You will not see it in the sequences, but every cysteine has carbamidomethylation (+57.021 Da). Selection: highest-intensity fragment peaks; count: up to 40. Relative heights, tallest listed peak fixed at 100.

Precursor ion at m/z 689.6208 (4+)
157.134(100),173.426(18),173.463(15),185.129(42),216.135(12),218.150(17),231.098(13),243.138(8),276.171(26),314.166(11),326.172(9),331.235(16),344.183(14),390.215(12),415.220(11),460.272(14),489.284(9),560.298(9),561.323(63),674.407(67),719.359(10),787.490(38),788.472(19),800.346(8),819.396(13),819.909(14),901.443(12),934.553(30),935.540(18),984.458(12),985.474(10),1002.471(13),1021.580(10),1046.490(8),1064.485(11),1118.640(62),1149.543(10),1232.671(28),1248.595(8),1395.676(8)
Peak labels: 218.150 y2, 331.235 y3, 460.272 y4, 561.323 y5, 674.407 y6, 787.490 y7, 934.553 y8, 1021.580 y9, 1118.640 y10, 1232.671 y11, 185.129 b2, 314.166 b3, 901.443 b9, 1002.471 b10, 1149.543 b11, 1248.595 b12, 1395.676 b13, 819.396 b15^2, 984.458 b10-18, 157.134 a2, 216.135 SK internal, 231.098 ET internal, 276.171 FK internal, 326.172 ITE-18 internal, 344.183 ITE internal, 390.215 FKN internal, 415.220 TELA internal, 489.284 VFKN internal
Call: ALEESKGGETFVFKNPSFLITELAK
Reliability: 0.99
Mods: none | Theoretical neutral mass: 2754.4480 Da | Error: +2.2 ppm | Bond coverage: 17 of 24 | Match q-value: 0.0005 | From protein: UDP-N-acetylglucosamine 4,6-dehydratase (pseB, D5RFG3) | Observed mass: 2754.454 Da | Stretches of unproven order: A1-L2, E4-E9, A24-K25

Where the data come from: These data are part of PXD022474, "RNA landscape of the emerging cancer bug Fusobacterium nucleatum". This one is from Fusobacterium nucleatum subsp. nucleatum ATCC 23726. The sample: strain: ATCC 23726. Digested with trypsin. Data were collected with HCD fragmentation on Orbitrap Fusion.